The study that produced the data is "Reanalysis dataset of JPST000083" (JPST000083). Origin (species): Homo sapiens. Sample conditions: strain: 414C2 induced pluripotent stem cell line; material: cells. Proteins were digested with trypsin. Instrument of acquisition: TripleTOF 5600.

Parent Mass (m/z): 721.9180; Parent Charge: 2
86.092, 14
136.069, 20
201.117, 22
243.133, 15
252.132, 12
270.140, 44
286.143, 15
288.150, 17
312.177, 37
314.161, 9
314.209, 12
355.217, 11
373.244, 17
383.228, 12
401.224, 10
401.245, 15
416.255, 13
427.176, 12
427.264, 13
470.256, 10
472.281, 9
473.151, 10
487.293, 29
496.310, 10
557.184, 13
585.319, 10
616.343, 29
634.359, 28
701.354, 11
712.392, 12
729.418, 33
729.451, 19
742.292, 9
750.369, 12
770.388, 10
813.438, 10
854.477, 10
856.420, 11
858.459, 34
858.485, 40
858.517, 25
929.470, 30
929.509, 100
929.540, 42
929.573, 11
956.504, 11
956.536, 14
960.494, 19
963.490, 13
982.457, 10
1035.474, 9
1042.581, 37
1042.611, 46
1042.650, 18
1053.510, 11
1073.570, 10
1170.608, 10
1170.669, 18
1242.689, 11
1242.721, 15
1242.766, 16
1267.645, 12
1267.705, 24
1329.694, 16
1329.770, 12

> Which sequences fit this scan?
{"ISSLLAELEAIQR": 0.99}

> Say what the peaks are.
y_8 929.509, b_3-H2O 270.140, y_9 1042.581, y_7 858.459, y_6 729.418, y_4 487.293, y_5 616.343, b_3 288.150, a_4 373.244, y_11 1242.721, y_2-NH3 286.143, b_4 401.245, b_9 956.536, y_3 416.255, y_6-NH3 712.392, b_4-H2O 383.228, b_5-H2O 496.310